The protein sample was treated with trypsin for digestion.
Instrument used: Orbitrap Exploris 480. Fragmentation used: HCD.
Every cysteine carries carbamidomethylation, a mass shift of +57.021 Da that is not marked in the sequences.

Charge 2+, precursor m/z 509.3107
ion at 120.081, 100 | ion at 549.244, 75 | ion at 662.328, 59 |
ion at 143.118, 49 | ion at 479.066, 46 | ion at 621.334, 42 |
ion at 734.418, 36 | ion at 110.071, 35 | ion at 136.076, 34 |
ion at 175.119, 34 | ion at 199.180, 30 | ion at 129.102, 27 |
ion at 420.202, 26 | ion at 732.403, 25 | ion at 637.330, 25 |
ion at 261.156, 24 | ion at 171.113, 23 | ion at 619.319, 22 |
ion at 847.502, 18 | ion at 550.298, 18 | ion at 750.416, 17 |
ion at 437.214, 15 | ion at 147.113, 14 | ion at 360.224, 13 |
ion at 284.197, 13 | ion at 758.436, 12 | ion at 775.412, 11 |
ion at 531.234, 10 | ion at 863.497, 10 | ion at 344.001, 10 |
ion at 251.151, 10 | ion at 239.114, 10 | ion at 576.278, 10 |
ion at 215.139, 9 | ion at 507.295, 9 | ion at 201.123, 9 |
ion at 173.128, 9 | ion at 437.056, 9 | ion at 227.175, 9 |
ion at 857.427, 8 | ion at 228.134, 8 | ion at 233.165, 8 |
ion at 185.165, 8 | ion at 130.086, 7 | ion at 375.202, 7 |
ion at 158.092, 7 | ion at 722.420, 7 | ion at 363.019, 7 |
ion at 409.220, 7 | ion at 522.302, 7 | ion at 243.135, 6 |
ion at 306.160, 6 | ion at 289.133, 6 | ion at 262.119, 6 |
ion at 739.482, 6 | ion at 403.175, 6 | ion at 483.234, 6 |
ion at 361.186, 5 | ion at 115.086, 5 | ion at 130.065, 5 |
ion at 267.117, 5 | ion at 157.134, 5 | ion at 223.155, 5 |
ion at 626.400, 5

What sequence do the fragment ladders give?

With m/z 509.3107 and charge 2+, the precursor has a neutral mass of 1016.607 Da.

Series: y; read from: C-terminus; start: water plus a proton (19.018):
y1 147.113: +128.095 = K
y ion 261.156: +114.043 = perhaps N, or G + G
y ion 360.224: +99.068 = V
y ion 507.295: +147.071 = F
y ion 621.334: +114.039 = N
y ion 734.418: +113.084 = L/I
y ion 847.502: +113.084 = L/I
Gap between the last y ion and the whole peptide (MH+): 170.11 = perhaps A + V, or G + L/I (order unknown)

Series: b; read from: N-terminus; start: a proton (1.007):
b2 171.113: +170.106 = perhaps A + V, or G + L/I (order unknown)
b3 284.197: +113.084 = L/I

Reading, N- to C-terminus: [170.106]LLNFV[114.043]K (unresolved stretches are given as masses). L stands for leucine or isoleucine, which have the same mass.

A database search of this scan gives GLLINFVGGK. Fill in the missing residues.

170.106 = GL (calculated 170.106)
114.043 = GG (calculated 114.043)
Total: 1016.602 Da calculated, 1016.607 Da from the precursor.

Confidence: very strong, 99%
Fragment assignments: y1 147.113, y3 261.156, y4 360.224, y5 507.295, y6 621.334, y7 734.418, y8 847.502, b2 171.113, b3 284.197, y1-18 129.102, y1-17 130.086, a2 143.118, internal-NFV 361.186, internal-INF 375.202, imm(F) 120.081